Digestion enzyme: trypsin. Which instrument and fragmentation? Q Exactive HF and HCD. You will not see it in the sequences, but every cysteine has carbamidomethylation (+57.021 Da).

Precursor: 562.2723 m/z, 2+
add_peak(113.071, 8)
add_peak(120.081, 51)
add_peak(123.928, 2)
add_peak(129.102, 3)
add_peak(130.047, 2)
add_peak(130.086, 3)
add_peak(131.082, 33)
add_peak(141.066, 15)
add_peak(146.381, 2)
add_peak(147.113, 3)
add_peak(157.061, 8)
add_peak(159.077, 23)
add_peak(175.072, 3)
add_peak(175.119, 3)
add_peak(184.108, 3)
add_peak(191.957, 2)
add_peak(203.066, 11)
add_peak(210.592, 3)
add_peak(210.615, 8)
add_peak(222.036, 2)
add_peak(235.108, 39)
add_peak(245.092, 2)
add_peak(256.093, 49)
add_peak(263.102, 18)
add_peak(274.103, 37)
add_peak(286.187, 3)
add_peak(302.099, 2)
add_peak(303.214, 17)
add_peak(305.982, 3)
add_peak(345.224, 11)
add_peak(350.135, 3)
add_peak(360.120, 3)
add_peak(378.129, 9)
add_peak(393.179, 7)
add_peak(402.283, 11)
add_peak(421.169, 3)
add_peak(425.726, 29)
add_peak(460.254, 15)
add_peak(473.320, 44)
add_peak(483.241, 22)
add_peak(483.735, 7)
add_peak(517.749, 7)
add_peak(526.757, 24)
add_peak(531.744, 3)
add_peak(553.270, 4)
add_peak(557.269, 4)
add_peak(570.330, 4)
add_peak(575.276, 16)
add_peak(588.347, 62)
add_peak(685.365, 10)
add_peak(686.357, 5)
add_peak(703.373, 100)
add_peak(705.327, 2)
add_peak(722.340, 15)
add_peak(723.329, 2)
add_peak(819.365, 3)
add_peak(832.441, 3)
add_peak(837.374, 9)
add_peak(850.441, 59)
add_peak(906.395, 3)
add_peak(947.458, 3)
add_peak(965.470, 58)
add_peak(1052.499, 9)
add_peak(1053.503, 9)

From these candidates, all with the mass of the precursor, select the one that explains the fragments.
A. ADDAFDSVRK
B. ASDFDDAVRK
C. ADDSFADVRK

The peptide is ASDFDDAVRK (B). Counting the matched b and y ions gives 6 for A, 15 for B and 7 for C.

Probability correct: 0.99
Labelled peaks: 120.081 immonium F, 129.102 y1-H2O, 130.086 y1-NH3, 131.082 a2, 141.066 b2-H2O, 147.113 y1, 159.077 b2, 175.072 SD-CO internal, 203.066 SD internal, 235.108 DF-CO internal, 256.093 b3-H2O, 263.102 DF internal, 274.103 b3, 286.187 y2-NH3, 302.099 DDA internal, 303.214 y2, 350.135 SDF internal, 378.129 DFD internal, 393.179 a4, 402.283 y3, 421.169 b4, 425.726 y7^2, 473.320 y4, 483.241 y8^2, 517.749 y9-H2O^2, 526.757 y9^2, 553.270 parent-H2O^2, 588.347 y5, 685.365 y6-H2O, 703.373 y6, 850.441 y7, 947.458 y8-H2O, 965.470 y8, 1052.499 y9, 1053.503 y9 isotope